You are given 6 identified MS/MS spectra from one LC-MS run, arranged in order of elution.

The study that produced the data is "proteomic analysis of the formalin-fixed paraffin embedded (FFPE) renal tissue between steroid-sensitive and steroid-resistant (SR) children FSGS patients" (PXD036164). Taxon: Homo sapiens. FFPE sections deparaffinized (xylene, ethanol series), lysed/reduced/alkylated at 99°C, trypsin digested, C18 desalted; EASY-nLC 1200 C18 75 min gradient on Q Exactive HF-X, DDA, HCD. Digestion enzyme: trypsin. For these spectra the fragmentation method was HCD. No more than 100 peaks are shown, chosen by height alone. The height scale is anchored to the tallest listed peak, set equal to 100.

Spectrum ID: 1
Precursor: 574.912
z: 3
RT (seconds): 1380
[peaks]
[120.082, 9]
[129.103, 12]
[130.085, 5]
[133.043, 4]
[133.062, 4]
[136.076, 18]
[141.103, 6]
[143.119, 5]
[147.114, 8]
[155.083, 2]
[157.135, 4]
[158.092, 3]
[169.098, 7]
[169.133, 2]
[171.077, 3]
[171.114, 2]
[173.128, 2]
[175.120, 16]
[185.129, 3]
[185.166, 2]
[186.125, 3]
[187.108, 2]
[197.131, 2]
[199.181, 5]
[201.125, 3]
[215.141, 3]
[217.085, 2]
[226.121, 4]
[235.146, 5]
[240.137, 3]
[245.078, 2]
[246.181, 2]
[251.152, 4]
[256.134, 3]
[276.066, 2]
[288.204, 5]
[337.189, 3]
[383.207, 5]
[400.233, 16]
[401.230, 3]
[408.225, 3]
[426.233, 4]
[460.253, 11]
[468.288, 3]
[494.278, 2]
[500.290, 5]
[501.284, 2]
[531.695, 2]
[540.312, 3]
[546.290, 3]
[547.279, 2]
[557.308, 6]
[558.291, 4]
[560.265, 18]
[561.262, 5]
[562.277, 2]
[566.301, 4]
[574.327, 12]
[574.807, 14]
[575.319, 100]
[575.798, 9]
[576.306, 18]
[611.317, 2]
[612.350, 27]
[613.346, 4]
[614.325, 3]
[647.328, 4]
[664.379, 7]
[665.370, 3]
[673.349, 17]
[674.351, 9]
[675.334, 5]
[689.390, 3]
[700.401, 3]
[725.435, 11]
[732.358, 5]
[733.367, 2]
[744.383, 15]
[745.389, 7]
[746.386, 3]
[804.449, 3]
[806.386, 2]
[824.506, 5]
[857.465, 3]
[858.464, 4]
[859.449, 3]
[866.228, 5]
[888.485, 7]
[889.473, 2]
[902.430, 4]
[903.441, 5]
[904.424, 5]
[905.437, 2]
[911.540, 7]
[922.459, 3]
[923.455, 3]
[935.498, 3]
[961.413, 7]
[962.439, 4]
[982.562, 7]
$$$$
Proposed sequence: DC(+57.02)SDGSDELALC(+57.02)PQR
Estimated confidence: high
Runners-up: none in contention
Fragment annotation:
immonium C(cam) 133.043
y_1-NH3 158.092
y_1 175.120
b_2 276.066
y_3-NH3 383.207
y_3 400.233
y_4 560.265
y_5 673.349
y_5 iso1 674.351
y_6 744.383
y_6 iso1 745.389
y_6 iso2 746.386
y_7 857.465
Probably mixed in: APASVLPAATPR, charge 2, m/z 575.84; its peaks: b_2 169.098, b_3 240.137, y_6 612.350, y_7 725.435, y_8 824.506, y_9 911.540

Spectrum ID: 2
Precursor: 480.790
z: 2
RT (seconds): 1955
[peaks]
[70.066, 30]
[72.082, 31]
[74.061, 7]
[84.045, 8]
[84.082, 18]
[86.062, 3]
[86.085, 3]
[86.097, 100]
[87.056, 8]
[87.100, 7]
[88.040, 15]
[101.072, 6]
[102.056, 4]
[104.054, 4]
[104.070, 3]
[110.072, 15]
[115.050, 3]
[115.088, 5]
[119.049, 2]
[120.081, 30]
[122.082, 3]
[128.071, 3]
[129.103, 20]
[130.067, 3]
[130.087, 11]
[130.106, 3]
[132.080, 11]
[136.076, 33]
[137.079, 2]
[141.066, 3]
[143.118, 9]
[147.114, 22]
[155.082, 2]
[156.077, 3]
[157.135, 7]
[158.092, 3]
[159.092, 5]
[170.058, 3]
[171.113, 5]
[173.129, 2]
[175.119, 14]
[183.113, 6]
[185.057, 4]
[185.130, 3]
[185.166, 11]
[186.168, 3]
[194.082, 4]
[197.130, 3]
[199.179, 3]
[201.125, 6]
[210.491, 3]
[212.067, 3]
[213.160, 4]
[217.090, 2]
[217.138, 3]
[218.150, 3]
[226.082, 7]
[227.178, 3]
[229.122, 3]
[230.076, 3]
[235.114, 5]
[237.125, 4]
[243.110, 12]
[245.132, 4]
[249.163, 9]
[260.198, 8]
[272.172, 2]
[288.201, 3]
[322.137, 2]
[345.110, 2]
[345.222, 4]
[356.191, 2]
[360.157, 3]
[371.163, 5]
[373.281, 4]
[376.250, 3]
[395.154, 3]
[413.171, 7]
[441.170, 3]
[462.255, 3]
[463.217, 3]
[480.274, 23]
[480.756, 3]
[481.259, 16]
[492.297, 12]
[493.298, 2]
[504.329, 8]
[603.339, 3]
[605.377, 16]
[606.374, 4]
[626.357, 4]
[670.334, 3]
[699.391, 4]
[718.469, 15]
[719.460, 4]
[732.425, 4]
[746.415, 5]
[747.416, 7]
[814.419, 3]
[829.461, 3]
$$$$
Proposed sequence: NQIIFAVR
Estimated confidence: high
Runners-up: none in contention
Fragment annotation:
immonium V 72.082
immonium Q-NH3 84.045
immonium L/I 86.097
a_1 87.056
immonium L/I iso1 87.100
immonium Q 101.072
immonium F 120.081
y_1-NH3 158.092
y_1 175.119
b_2-NH3 226.082
b_2 243.110
y_3 345.222
b_3 356.191
y_4 492.297
y_4 iso1 493.298
y_5 605.377
y_6 718.469

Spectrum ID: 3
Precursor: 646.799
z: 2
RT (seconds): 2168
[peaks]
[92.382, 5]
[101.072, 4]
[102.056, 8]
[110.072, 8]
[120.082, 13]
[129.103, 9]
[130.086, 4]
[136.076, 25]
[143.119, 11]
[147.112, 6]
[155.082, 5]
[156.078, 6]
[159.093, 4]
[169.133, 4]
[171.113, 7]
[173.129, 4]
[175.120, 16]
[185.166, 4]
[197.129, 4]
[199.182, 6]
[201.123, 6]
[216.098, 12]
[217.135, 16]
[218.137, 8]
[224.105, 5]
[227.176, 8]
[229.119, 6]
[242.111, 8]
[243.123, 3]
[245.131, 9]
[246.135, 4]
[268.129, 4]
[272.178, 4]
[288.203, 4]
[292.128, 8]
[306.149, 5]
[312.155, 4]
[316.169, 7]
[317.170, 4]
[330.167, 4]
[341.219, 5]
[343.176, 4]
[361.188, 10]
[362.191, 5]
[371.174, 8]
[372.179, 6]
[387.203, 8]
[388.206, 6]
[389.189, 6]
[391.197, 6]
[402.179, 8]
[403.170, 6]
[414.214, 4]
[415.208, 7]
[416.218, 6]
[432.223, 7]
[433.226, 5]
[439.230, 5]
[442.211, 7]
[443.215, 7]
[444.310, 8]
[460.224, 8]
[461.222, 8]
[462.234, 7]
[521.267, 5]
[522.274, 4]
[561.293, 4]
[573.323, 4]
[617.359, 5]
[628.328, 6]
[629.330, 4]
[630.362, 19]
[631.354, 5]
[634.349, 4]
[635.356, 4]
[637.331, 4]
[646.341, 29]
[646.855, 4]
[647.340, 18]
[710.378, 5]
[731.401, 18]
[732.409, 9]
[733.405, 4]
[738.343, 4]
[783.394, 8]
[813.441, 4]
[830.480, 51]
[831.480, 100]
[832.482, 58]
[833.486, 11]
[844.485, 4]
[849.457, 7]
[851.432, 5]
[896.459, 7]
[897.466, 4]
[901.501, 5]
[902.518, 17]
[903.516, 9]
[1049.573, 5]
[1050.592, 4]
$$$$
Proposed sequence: YDYLEFTDAR
Estimated confidence: fairly high
Runners-up: none in contention
Fragment annotation:
immonium E 102.056
immonium F 120.082
immonium Y 136.076
y_1 175.120
y_3-H2O 343.176
y_3 361.188
y_3 iso1 362.191
y_4 462.234
y_6 738.343
y_7 851.432

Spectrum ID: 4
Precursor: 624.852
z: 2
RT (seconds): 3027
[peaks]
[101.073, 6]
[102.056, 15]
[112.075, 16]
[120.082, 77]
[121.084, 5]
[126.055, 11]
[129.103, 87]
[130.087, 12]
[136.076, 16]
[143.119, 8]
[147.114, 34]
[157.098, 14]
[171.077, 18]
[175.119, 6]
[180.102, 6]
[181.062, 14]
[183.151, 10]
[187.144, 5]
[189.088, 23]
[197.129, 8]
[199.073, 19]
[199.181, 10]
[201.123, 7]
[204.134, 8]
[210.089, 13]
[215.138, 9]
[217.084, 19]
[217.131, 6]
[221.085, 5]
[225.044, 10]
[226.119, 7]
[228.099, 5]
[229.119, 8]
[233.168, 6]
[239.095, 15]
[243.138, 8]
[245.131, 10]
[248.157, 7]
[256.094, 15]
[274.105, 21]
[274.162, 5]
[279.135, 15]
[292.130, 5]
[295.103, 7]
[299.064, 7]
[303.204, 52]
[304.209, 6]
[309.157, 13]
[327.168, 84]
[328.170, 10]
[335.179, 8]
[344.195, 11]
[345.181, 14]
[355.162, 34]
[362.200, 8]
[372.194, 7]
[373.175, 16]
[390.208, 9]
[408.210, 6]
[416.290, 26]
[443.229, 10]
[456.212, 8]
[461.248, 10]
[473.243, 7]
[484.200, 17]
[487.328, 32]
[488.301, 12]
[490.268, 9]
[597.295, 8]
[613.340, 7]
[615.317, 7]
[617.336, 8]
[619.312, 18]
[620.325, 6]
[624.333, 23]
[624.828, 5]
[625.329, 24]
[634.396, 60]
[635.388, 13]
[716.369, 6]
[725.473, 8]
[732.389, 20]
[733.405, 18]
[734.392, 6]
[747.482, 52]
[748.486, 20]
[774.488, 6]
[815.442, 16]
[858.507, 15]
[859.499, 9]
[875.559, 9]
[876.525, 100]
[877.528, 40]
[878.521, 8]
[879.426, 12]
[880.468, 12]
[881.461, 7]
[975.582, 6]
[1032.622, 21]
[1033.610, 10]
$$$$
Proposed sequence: ESGVELFAIGVK
Estimated confidence: high
Runners-up: none in contention
Fragment annotation:
a_1 102.056
immonium F 120.082
immonium F iso1 121.084
y_1-H2O 129.103
y_1-NH3 130.087
y_1 147.114
GV internal 157.098
a_2 189.088
b_2-H2O 199.073
VE-CO internal 201.123
b_2 217.084
VE internal 229.119
EL internal 243.138
b_3-H2O 256.094
b_3 274.105
y_3 303.204
y_3 iso1 304.209
a_4 345.181
b_4-H2O 355.162
ELF-H2O internal 372.194
b_4 373.175
ELF internal 390.208
y_4 416.290
y_5 487.328
y_9^2 488.301
b_6-H2O 597.295
y_6 634.396
y_7 747.482
y_7 iso1 748.486
y_8-H2O 858.507
y_8-NH3 859.499
y_8 876.525
y_8 iso1 877.528
y_10 1032.622
Probably mixed in: FNKPFVFLM(+15.99)IEQNTK, charge 3, m/z 624.67; its peaks: y_4 490.268, y_5 619.312, y_6 732.389, b_6 733.405, y_7 879.426

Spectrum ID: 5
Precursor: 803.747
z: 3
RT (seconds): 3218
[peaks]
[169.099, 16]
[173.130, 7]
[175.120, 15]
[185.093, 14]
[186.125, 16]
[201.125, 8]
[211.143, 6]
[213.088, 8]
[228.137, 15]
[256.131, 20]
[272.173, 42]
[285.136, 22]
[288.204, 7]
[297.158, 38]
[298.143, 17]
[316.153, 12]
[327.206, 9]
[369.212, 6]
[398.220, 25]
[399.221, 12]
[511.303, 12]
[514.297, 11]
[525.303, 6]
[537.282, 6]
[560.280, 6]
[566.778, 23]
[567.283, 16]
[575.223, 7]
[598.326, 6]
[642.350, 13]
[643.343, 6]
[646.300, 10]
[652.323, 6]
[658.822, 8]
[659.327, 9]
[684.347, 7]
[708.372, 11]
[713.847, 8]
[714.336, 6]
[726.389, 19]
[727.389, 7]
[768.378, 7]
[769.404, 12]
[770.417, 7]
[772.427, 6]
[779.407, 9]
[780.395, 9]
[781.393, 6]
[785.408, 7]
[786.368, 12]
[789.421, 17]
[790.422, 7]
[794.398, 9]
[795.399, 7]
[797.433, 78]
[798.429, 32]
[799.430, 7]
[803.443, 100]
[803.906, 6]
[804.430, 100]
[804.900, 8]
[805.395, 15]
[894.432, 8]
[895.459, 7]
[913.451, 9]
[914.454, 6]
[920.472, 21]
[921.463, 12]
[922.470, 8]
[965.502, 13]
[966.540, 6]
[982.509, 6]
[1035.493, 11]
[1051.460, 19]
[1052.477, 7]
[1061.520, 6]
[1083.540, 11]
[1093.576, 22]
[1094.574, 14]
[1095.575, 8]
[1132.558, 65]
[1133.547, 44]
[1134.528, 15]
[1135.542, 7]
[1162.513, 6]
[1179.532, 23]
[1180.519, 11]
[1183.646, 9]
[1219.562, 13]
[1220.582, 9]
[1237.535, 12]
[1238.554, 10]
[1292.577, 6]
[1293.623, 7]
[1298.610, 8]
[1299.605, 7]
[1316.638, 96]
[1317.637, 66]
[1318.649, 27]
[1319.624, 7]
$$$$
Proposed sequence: FHILSQAPAQPSPDMFQLEPR
Estimated confidence: high
Runners-up: none in contention
Fragment annotation:
AP internal 169.099
LS-CO internal 173.130
y_1 175.120
PS internal 185.093
LS internal 201.125
PD internal 213.088
y_2 272.173
b_2 285.136
QAP internal 297.158
b_3 398.220
b_3 iso1 399.221
b_4 511.303
y_4 514.297
y_9^2 566.778
y_9^2 iso1 567.283
b_5 598.326
y_5 642.350
y_11^2 658.822
y_11^2 iso1 659.327
b_6-H2O 708.372
y_12-H2O^2 713.847
y_12-NH3^2 714.336
b_6 726.389
b_6 iso1 727.389
b_7-H2O 779.407
b_7-NH3 780.395
b_7-NH3 iso1 781.393
y_6 789.421
y_6 iso1 790.422
b_7 797.433
b_7 iso1 798.429
b_7 iso2 799.430
y_7 920.472
b_9 965.502
y_8 1035.493
b_10 1093.576
b_10 iso1 1094.574
b_10 iso2 1095.575
y_9 1132.558
y_10 1219.562
y_11-H2O 1298.610
y_11-H2O iso1 1299.605
y_11 1316.638
y_11 iso1 1317.637
y_11 iso2 1318.649

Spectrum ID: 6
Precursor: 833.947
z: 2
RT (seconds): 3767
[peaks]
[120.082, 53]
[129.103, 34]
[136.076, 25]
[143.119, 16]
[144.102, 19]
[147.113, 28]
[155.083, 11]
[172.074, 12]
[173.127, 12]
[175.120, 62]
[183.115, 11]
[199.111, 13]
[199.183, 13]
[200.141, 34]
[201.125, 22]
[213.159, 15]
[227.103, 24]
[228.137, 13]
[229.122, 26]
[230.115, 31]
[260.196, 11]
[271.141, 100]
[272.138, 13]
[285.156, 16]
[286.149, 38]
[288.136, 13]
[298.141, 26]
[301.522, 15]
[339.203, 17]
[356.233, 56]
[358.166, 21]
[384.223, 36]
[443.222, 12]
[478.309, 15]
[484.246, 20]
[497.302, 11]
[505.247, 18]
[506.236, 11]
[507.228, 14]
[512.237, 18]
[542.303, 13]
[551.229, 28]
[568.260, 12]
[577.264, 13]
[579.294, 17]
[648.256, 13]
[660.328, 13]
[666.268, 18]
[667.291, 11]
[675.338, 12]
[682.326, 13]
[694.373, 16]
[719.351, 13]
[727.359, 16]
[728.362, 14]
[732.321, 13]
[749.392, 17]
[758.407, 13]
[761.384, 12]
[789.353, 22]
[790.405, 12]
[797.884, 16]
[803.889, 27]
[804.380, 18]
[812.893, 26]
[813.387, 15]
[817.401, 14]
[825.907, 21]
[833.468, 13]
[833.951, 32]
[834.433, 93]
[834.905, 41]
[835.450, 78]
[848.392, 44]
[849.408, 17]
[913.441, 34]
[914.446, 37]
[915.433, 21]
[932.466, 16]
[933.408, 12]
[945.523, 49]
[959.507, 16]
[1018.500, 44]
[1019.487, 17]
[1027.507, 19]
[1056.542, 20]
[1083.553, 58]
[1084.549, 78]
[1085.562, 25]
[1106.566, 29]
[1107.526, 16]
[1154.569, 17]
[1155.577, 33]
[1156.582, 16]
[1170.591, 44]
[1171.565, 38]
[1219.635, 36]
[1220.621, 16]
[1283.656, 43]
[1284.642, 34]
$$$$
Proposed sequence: VGNIIDTM(+15.99)ITDAFLK
Estimated confidence: high
Runners-up: none in contention
Fragment annotation:
immonium F 120.082
a_2 129.103
y_1 147.113
y_2 260.196
b_3 271.141
GNI internal 285.156
a_4 356.233
b_4 384.223
y_4 478.309
b_5 497.302
y_6 694.373
b_10-H2O 1056.542
y_10 1170.591
b_11-H2O 1171.565
y_11 1283.656